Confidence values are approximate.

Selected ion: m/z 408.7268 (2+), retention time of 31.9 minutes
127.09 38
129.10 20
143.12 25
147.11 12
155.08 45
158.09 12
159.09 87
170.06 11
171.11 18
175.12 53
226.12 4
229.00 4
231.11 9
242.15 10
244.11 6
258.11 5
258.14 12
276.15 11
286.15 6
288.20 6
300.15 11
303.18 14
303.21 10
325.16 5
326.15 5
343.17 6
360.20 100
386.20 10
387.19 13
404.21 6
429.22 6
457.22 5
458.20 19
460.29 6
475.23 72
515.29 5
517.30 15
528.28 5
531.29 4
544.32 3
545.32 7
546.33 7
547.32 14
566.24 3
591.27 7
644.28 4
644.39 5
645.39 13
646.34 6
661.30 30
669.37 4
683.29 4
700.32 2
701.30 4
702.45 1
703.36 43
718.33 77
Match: LGELQEK (secure, 99%)
Mods: none
Precursor error: +0.2 ppm
Explained intensity: 21%
Backbone bonds with an ion: 6 of 6
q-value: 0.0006
Neutral mass: 815.439 Da
Order not shown by the fragments: none
Peak annotations:
129.10 → y1-H2O
143.12 → a2
147.11 → y1
171.11 → b2
258.14 → y2-H2O
276.15 → y2
300.15 → b3
386.20 → y3-H2O
387.19 → y3-NH3
404.21 → y3
517.30 → y4
646.34 → y5
703.36 → y6

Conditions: Species listed for the study: Homo sapiens and Mus musculus. Protease: trypsin. Instrument for these spectra: Orbitrap Exploris 480.